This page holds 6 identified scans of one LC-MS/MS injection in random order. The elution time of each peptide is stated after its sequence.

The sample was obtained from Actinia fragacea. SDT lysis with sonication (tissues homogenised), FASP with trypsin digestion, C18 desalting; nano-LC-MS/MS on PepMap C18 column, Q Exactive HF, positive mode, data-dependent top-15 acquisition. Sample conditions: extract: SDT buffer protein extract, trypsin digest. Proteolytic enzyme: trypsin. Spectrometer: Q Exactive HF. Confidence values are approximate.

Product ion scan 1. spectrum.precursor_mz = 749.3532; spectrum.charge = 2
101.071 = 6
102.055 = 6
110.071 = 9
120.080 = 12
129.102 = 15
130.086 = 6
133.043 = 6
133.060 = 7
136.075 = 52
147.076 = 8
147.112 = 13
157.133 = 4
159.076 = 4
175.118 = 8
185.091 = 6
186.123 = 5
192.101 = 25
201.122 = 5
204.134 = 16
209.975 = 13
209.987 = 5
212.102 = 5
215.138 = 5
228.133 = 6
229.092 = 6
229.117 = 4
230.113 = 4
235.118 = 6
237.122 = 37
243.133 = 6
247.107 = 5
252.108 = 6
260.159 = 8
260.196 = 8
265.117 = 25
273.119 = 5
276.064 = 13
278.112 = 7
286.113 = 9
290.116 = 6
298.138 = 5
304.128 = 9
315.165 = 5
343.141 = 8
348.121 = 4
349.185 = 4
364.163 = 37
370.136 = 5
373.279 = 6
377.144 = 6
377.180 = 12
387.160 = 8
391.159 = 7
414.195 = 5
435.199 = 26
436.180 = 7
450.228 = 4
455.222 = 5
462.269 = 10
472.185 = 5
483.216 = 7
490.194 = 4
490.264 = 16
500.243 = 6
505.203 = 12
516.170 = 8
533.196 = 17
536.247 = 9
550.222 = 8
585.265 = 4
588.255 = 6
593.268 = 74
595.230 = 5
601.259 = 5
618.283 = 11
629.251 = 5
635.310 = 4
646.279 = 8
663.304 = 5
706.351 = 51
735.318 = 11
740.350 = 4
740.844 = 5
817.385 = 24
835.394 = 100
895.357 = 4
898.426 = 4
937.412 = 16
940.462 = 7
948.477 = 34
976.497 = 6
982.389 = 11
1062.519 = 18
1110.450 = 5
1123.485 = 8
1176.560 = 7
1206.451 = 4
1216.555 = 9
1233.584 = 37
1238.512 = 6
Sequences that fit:
1. YTGNNIELGTAC(+57.02)GK - 99%
Interpreted peaks: {"102.055": "imm. E", "129.102": "y1-18", "130.086": "y1-17", "133.043": "imm. C(cam)", "136.075": "imm. Y", "147.112": "y1", "159.076": "int(TG)", "186.123": "y2-18", "204.134": "y2", "212.102": "int(GTA-18)", "215.138": "int(IE-28)", "228.133": "int(NI)", "229.092": "int(NN)", "230.113": "int(GTA)", "237.122": "a2", "243.133": "int(IE)", "247.107": "b2-18", "265.117": "b2", "273.119": "int(TGN)", "286.113": "int(GNN)", "304.128": "b3-18", "364.163": "y3", "387.160": "int(TGNN)", "435.199": "y4", "436.180": "b4", "533.196": "b5-17", "536.247": "y5", "550.222": "b5", "593.268": "y6", "635.310": "a6", "646.279": "b6-17", "663.304": "b6", "706.351": "y7", "740.350": "prec-18(2+)", "740.844": "prec-17(2+)", "817.385": "y8-18", "835.394": "y8", "948.477": "y9", "1062.519": "y10", "1176.560": "y11", "1216.555": "y12-17", "1233.584": "y12"}
Eluted at 28.1 min

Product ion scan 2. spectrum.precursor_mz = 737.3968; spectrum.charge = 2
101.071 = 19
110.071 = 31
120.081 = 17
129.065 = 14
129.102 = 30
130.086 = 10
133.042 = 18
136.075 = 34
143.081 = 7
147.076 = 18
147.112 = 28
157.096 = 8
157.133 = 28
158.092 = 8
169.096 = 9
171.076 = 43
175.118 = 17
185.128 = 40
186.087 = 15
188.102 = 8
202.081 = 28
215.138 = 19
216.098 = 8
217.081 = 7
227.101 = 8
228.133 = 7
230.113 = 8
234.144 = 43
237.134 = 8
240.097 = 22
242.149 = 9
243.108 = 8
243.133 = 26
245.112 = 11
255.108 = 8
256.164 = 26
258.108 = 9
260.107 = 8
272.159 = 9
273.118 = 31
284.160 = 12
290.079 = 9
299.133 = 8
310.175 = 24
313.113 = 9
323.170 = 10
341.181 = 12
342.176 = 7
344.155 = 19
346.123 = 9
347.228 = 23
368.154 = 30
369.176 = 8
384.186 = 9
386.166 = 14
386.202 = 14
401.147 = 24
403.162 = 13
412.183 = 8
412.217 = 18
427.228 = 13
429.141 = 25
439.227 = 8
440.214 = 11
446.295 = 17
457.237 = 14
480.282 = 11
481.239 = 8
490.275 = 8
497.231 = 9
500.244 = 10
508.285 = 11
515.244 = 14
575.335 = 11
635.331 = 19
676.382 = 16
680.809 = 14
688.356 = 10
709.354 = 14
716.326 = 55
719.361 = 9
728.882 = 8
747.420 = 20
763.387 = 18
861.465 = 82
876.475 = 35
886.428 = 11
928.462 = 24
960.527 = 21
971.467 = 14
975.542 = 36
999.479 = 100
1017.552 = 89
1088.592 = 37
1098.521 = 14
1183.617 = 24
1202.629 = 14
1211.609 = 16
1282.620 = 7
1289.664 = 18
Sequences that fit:
1. LASNAGVNATEVISK - 99%
Interpreted peaks: {"129.102": "y1-18", "130.086": "y1-17", "147.112": "y1", "157.133": "a2", "185.128": "b2", "228.133": "int(AGV)", "234.144": "y2", "243.108": "int(NAG)", "255.108": "int(ASN-18)", "272.159": "b3", "273.118": "int(ASN)", "342.176": "int(NAGV)", "344.155": "int(ASNA)", "347.228": "y3", "369.176": "b4-17", "386.202": "b4", "439.227": "b5-18", "440.214": "b5-17", "446.295": "y4", "457.237": "b5", "497.231": "b6-17", "575.335": "y5", "676.382": "y6", "709.354": "b8-18", "728.882": "prec-17(2+)", "747.420": "y7", "861.465": "y8", "960.527": "y9", "1017.552": "y10", "1088.592": "y11", "1202.629": "y12", "1289.664": "y13"}
Eluted at 32.7 min

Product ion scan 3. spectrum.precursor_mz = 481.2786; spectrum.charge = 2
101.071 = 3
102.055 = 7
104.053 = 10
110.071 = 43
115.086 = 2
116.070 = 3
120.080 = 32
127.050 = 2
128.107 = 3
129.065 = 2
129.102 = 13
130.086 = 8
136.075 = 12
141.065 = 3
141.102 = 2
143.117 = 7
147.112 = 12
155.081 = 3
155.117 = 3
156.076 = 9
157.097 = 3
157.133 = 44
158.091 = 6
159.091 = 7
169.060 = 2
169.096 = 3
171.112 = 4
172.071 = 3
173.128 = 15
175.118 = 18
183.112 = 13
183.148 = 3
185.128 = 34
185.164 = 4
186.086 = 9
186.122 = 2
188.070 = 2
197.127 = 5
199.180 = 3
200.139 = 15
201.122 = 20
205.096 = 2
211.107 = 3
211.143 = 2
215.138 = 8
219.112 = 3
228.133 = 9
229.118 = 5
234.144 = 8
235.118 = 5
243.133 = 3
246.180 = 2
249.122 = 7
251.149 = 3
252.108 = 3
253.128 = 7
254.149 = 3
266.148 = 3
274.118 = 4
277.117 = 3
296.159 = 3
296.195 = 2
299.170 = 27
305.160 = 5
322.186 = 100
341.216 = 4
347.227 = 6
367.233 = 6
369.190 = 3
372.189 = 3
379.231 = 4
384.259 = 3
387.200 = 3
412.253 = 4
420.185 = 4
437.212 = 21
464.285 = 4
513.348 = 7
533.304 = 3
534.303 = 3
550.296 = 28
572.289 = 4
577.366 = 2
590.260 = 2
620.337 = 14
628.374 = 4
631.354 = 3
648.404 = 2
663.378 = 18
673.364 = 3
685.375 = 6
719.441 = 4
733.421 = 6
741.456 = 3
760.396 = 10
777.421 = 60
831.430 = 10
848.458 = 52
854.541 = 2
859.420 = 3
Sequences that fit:
1. IANLIDFR - 99%
Interpreted peaks: {"120.080": "imm. F", "157.133": "a2", "158.091": "y1-17", "175.118": "y1", "185.128": "b2", "186.086": "int(AN)", "200.139": "int(NL-28)", "201.122": "int(ID-28)", "228.133": "int(NL)", "229.118": "int(ID)", "299.170": "b3", "305.160": "y2-17", "322.186": "y2", "341.216": "int(NLI)", "384.259": "a4", "412.253": "b4", "420.185": "y3-17", "437.212": "y3", "550.296": "y4", "663.378": "y5", "760.396": "y6-17", "777.421": "y6", "831.430": "y7-17", "848.458": "y7"}
Eluted at 49.8 min

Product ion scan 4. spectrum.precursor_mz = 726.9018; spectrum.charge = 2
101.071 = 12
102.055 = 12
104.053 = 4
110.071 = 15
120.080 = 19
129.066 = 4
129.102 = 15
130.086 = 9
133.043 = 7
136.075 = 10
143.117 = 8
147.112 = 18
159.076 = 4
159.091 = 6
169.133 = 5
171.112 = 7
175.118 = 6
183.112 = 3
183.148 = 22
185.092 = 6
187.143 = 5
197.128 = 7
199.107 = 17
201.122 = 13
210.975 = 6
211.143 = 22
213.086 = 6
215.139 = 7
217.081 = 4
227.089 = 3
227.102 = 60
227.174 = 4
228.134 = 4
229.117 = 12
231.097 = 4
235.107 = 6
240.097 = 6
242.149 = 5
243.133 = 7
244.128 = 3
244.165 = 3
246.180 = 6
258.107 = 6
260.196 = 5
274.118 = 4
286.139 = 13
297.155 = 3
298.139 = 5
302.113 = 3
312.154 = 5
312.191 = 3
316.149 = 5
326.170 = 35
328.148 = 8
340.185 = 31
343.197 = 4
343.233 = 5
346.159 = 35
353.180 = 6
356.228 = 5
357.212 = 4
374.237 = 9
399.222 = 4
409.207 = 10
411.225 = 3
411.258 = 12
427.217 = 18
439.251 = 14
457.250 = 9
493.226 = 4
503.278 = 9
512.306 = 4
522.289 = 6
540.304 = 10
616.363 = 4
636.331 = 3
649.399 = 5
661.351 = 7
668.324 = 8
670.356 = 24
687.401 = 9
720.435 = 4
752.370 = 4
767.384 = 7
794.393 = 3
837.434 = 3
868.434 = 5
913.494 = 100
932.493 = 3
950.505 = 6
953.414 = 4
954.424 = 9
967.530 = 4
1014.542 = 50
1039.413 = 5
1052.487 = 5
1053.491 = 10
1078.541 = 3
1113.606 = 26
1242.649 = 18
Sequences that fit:
1. LPEVTPEALEQVK - 99%
Interpreted peaks: {"101.071": "imm. Q", "102.055": "imm. E", "129.102": "y1-18", "130.086": "y1-17", "147.112": "y1", "171.112": "int(TP-28)", "183.112": "int(VT-18)", "183.148": "a2", "199.107": "int(TP)", "201.122": "int(VT)", "211.143": "b2", "215.139": "int(LE-28)", "227.102": "int(PE)", "228.134": "int(QV)", "229.117": "int(EV)", "240.097": "int(EQ-18)", "243.133": "int(LE)", "246.180": "y2", "258.107": "int(EQ)", "298.139": "int(PEA)", "312.191": "a3", "326.170": "int(PEV)", "328.148": "int(TPE)", "340.185": "b3", "356.228": "y3-18", "357.212": "y3-17", "374.237": "y3", "411.225": "int(PEAL)", "411.258": "a4", "427.217": "int(PEVT)", "439.251": "b4", "457.250": "y8(2+)", "503.278": "y4", "512.306": "a5", "522.289": "b5-18", "540.304": "b5", "616.363": "y5", "661.351": "y12-18(2+)", "668.324": "int(PEALEQ)", "670.356": "y12(2+)", "687.401": "y6", "837.434": "b8", "913.494": "y8", "1014.542": "y9", "1113.606": "y10", "1242.649": "y11"}
Eluted at 51.0 min

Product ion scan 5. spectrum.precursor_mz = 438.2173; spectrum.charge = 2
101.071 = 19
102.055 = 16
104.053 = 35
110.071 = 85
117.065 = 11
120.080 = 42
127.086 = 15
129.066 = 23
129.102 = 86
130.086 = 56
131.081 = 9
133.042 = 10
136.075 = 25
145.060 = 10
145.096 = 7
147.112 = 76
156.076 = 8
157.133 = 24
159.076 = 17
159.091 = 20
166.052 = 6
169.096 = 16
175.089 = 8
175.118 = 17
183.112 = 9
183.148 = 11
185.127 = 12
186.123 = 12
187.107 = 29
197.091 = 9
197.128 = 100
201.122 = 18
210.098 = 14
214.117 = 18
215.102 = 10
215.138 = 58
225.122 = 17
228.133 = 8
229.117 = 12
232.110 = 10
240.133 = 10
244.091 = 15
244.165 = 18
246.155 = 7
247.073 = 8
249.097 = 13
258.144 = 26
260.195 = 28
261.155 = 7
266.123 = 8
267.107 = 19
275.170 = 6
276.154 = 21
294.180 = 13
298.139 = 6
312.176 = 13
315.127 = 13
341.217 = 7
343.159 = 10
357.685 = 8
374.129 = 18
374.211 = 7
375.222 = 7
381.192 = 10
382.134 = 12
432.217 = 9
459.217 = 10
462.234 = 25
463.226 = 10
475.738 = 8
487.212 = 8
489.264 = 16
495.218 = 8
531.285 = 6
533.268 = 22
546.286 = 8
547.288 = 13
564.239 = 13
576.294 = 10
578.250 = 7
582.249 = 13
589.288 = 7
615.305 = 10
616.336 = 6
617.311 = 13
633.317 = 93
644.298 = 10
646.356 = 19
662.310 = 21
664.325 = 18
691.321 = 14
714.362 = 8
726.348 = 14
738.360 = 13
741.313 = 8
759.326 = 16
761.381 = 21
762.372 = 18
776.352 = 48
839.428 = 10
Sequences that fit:
1. HEDLSFK - 98%
Interpreted peaks: {"102.055": "imm. E", "110.071": "imm. H", "120.080": "imm. F", "129.102": "y1-18", "130.086": "y1-17", "147.112": "y1", "249.097": "b2-18", "267.107": "b2", "294.180": "y2", "382.134": "b3", "495.218": "b4", "564.239": "b5-18", "582.249": "b5", "738.360": "y6"}
Eluted at 15.5 min

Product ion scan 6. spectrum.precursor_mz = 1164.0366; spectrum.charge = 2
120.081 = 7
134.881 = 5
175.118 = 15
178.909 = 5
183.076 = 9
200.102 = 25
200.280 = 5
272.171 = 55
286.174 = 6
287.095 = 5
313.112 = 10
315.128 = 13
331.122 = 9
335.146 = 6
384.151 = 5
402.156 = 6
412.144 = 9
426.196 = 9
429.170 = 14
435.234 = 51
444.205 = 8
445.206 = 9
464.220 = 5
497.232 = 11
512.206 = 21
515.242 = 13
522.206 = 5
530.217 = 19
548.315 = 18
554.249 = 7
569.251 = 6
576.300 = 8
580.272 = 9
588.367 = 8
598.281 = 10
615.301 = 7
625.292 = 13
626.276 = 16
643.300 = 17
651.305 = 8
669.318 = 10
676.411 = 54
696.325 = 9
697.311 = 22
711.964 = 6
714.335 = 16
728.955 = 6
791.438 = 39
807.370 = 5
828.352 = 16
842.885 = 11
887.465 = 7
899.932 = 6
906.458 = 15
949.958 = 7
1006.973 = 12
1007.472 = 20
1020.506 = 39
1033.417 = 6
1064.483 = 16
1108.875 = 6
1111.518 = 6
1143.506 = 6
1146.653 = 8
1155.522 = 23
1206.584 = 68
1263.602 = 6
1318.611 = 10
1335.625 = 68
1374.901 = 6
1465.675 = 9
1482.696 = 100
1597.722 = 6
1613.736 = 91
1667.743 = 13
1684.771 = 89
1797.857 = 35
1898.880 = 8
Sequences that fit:
1. AQDNTLAMFEWNDDKLYPR - 99%
Interpreted peaks: {"120.081": "imm. F", "175.118": "y1", "183.076": "b2-17", "200.102": "b2", "272.171": "y2", "286.174": "int(TLA)", "313.112": "int(DNT-18)", "315.128": "b3", "331.122": "int(DNT)", "412.144": "b4-17", "429.170": "b4", "435.234": "y3", "444.205": "int(DNTL)", "512.206": "b5-18", "530.217": "b5", "548.315": "y4", "625.292": "b6-18", "626.276": "b6-17", "643.300": "b6", "676.411": "y5", "696.325": "b7-18", "697.311": "b7-17", "714.335": "b7", "791.438": "y6", "807.370": "y12(2+)", "828.352": "b8-17", "842.885": "y13(2+)", "906.458": "y7", "949.958": "y15(2+)", "1006.973": "y16(2+)", "1007.472": "y16(2+) isotope", "1020.506": "y8", "1064.483": "y17(2+)", "1155.522": "prec-17(2+)", "1206.584": "y9", "1318.611": "y10-17", "1335.625": "y10", "1465.675": "y11-17", "1482.696": "y11", "1613.736": "y12", "1667.743": "y13-17", "1684.771": "y13", "1797.857": "y14"}
Eluted at 64.2 min